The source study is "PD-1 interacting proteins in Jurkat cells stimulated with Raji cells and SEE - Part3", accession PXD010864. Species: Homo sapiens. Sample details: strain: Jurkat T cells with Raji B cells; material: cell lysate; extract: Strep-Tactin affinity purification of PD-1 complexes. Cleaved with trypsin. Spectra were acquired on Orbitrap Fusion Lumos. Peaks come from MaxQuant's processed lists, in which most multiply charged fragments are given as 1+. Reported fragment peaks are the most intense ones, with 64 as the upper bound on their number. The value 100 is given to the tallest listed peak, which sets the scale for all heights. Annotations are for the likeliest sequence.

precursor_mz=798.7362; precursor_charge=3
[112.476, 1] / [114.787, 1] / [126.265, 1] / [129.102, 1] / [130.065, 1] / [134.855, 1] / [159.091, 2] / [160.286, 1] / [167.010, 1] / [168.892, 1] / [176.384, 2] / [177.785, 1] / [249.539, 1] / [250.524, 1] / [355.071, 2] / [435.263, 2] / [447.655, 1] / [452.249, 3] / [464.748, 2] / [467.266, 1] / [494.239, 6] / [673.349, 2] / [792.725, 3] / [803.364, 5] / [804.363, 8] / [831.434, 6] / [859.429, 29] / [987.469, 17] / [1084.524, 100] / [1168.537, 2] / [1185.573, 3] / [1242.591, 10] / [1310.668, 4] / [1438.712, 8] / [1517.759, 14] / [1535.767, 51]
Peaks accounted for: y10 1084.524, y15 1535.767, b7 859.429, y9 987.469, y15-H2O 1517.759, y12 1242.591, y14 1438.712, y9++ 494.239, a7 831.434, b12 1310.668, prec-H2O+++ 792.725, PPVGT internal 452.249, y11 1185.573, imm(W) 159.091, b6 673.349, y11-NH3 1168.537
Matches:
#1 [+57.0215]-KISSEAWPPVGTPPSSESEPVR	20%
#2 KISSE[+57.0215]AWPPVGTPPSSESEPVR	10%
Precursor neutral mass: 2393.187 Da